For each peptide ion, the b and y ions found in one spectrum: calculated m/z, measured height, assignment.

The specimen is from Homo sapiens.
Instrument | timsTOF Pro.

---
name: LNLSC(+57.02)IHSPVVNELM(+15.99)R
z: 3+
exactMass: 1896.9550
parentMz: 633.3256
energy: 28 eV
mz_array: [339.666, 228.134, 322.154, 735.863, 678.324, 435.238, 862.429, 655.848, 835.921, 779.379, 777.392, 389.200, 561.292, 564.281, 1121.577, 838.424, 892.943, 876.461, 599.306, 530.776, 341.218, 973.514, 1060.546, 1197.604]
intensity_array: [100, 75, 65, 62, 58, 57, 57, 53, 53, 53, 52, 51, 49, 49, 48, 47, 44, 42, 39, 38, 36, 32, 29, 21]
ion: ["y5^2+", "b2", "y2", "y12^2+", "y5", "y3", "b15^2+", "y11^2+", "y14^2+", "y13^2+", "y6", "y6^2+", "b10^2+", "y4", "b10", "b7", "y15^2+", "y7", "y10^2+", "y9^2+", "b3", "y8", "y9", "y10"]

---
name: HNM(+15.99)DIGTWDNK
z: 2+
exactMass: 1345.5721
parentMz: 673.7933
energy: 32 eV
mz_array: [252.109, 720.331, 261.156, 663.310, 376.183, 627.255, 562.262, 1095.478, 785.325, 514.171, 399.145, 833.415, 684.277, 971.404, 1209.521, 1200.474, 1086.431]
intensity_array: [100, 72, 56, 55, 54, 54, 46, 46, 40, 39, 38, 35, 34, 25, 20, 6, 6]
ion: ["b2", "y6", "y2", "y5", "y3", "b5", "y4", "y9", "b7", "b4", "b3", "y7", "b6", "b8", "y10", "b10", "b9"]

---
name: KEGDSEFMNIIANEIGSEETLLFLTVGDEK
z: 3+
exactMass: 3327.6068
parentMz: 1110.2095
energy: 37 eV
mz_array: [846.401, 648.320, 1151.504, 789.859, 940.480, 982.949, 1284.612, 391.182, 761.404, 793.336, 1268.646, 1154.536, 1364.731]
intensity_array: [100, 99, 92, 90, 90, 75, 68, 61, 60, 55, 55, 49, 48]
ion: ["b15^2+", "y6", "b10", "b14^2+", "y17^2+", "b18^2+", "b23^2+", "y3", "y7", "b7", "y23^2+", "b21^2+", "y12"]

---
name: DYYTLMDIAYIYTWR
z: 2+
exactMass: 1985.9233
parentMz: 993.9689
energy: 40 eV
mz_array: [625.309, 462.246, 902.360, 1200.605, 656.293, 1249.545, 1085.578, 972.494, 543.209, 901.457, 279.098, 1015.444]
intensity_array: [100, 69, 53, 48, 46, 34, 31, 24, 22, 21, 14, 7]
ion: ["y4", "y3", "b7", "y9", "b5", "b10", "y8", "y7", "b4", "y6", "b2", "b8"]

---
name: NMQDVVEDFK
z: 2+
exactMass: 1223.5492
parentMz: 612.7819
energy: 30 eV
mz_array: [979.473, 294.181, 246.091, 736.388, 687.313, 538.251, 409.208, 637.319, 489.176, 374.149, 588.245, 1110.514, 851.415]
intensity_array: [100, 91, 69, 60, 56, 52, 44, 40, 34, 31, 28, 27, 6]
ion: ["y8", "y2", "b2", "y6", "b6", "y4", "y3", "y5", "b4", "b3", "b5", "y9", "y7"]

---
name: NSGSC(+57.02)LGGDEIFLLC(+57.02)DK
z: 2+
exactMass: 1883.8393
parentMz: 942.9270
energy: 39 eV
mz_array: [1037.534, 619.250, 346.136, 648.339, 262.140, 506.166, 535.254, 733.293, 1209.582, 795.407, 1152.561, 1266.604, 422.170, 259.104, 908.491, 1463.683, 676.272, 977.363]
intensity_array: [100, 58, 55, 45, 37, 36, 34, 34, 33, 31, 26, 23, 22, 20, 20, 18, 14, 4]
ion: ["y8", "b6", "b4", "y5", "y2", "b5", "y4", "b8", "y10", "y6", "y9", "y11", "y3", "b3", "y7", "b14", "b7", "b10"]

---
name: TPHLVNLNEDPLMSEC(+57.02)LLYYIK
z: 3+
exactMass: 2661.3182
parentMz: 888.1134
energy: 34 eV
mz_array: [567.283, 660.322, 615.809, 925.924, 887.426, 765.391, 423.260, 982.466, 1039.008, 1258.614, 775.446, 672.351, 812.492, 1133.559, 699.408, 1101.565, 1120.540, 1018.532, 662.362, 586.324, 944.447, 1188.597]
intensity_array: [100, 96, 84, 80, 77, 74, 66, 57, 57, 45, 45, 40, 39, 39, 37, 35, 32, 31, 29, 27, 18, 15]
ion: ["b10^2+", "y10^2+", "b11^2+", "b16^2+", "y14^2+", "y12^2+", "y3", "b17^2+", "b18^2+", "b21^2+", "b7", "b12^2+", "y6", "b10", "y5", "y8", "b19^2+", "b9", "b6", "y4", "y15^2+", "y9"]

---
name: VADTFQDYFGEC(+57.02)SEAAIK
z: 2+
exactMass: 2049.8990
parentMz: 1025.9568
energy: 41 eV
mz_array: [907.419, 402.271, 618.346, 940.405, 260.197, 531.314, 1087.473, 286.140, 777.341, 662.314, 534.256, 1111.509, 778.376, 964.440, 1144.495, 1389.599, 1274.572, 1517.658, 331.234]
intensity_array: [100, 86, 74, 69, 68, 61, 60, 56, 51, 48, 45, 40, 38, 38, 19, 18, 17, 16, 7]
ion: ["y8", "y4", "y6", "b8", "y2", "y5", "b9", "b3", "b7", "b6", "b5", "y10", "y7", "y9", "b10", "y12", "y11", "y13", "y3"]

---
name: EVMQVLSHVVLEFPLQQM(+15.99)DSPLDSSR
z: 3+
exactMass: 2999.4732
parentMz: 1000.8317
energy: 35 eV
mz_array: [745.351, 618.344, 818.885, 939.949, 674.347, 682.866, 1326.656, 756.400, 1122.598, 1023.441, 1364.724]
intensity_array: [100, 90, 72, 70, 54, 42, 42, 40, 40, 38, 27]
ion: ["y13^2+", "b11^2+", "y14^2+", "y16^2+", "y6", "b12^2+", "b23^2+", "b13^2+", "b10", "y9", "b12"]

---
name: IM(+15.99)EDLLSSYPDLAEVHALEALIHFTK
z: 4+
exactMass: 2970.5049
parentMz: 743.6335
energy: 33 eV
mz_array: [846.478, 903.991, 1121.081, 789.936, 505.196, 952.517, 1142.657, 645.372, 731.364, 905.428, 758.456, 958.536, 618.280, 1071.620]
intensity_array: [100, 100, 92, 79, 59, 50, 50, 49, 39, 36, 34, 28, 24, 16]
ion: ["y15^2+", "y16^2+", "y20^2+", "y14^2+", "b4", "y17^2+", "y10", "y5", "b6", "b8", "y6", "y8", "b5", "y9"]

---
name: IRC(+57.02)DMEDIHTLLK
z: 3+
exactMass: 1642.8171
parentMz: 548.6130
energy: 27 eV
mz_array: [420.253, 362.739, 585.755, 920.360, 636.279, 611.388, 692.821, 260.197, 545.250, 270.192, 1033.444, 749.363, 968.541, 839.499, 805.333, 724.472, 550.294, 474.329, 676.291, 430.223]
intensity_array: [100, 80, 80, 58, 57, 54, 54, 49, 49, 43, 36, 34, 34, 33, 33, 30, 27, 17, 13, 5]
ion: ["y7^2+", "y6^2+", "b9^2+", "b7", "b10^2+", "y5", "b11^2+", "y2", "b4", "b2", "b8", "b12^2+", "y8", "y7", "b6", "y6", "y9^2+", "y4", "b5", "b3"]

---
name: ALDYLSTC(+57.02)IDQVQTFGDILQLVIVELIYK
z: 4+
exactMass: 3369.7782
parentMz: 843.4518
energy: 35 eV
mz_array: [463.219, 976.608, 536.344, 924.413, 665.387, 423.260, 877.539, 1443.918, 576.303, 764.383, 764.455]
intensity_array: [100, 73, 67, 61, 57, 55, 48, 44, 43, 42, 23]
ion: ["b4", "y8", "y4", "b8", "y5", "y3", "y7", "y12", "b5", "b7", "y6"]

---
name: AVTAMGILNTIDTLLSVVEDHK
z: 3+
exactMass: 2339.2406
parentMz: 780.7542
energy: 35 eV
mz_array: [848.959, 343.198, 813.410, 934.012, 627.310, 926.494, 474.238, 1085.575, 644.344, 272.160, 284.172, 1255.653, 999.532, 726.378, 1583.828, 792.417, 407.209, 363.693, 528.241, 531.260, 570.817, 1140.626, 1039.578, 520.293, 735.396, 399.199, 905.501, 757.428, 1035.051, 1469.785, 684.872, 871.471, 314.158, 628.330, 1200.629, 1097.575, 1368.737, 972.518, 1696.912, 463.751]
intensity_array: [100, 85, 77, 68, 53, 52, 50, 45, 42, 35, 33, 32, 30, 26, 23, 21, 20, 20, 19, 18, 17, 14, 13, 13, 13, 12, 12, 12, 12, 10, 10, 10, 9, 7, 7, 6, 6, 6, 5, 3]
ion: ["y15^2+", "b4", "y7", "y17^2+", "y5", "y8", "b5", "y20^2+", "b7", "b3", "y2", "y11", "y18^2+", "y6", "y14", "y14^2+", "y7^2+", "y6^2+", "y4", "b6", "y10^2+", "y10", "y9", "y9^2+", "y13^2+", "y3", "y16^2+", "b8", "y19^2+", "y13", "y12^2+", "b9", "y5^2+", "y11^2+", "b12", "b21^2+", "y12", "b10", "y15", "y8^2+"]

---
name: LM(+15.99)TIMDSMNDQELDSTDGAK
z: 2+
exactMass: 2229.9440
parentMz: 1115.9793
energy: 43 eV
mz_array: [491.246, 578.278, 390.198, 808.358, 606.299, 935.432, 693.305, 362.174, 1063.490, 806.389, 475.258, 721.326, 1292.560]
intensity_array: [100, 81, 79, 69, 63, 59, 57, 52, 46, 33, 31, 26, 24]
ion: ["y5", "y6", "y4", "b7", "b5", "y9", "y7", "b3", "y10", "y8", "b4", "b6", "y12"]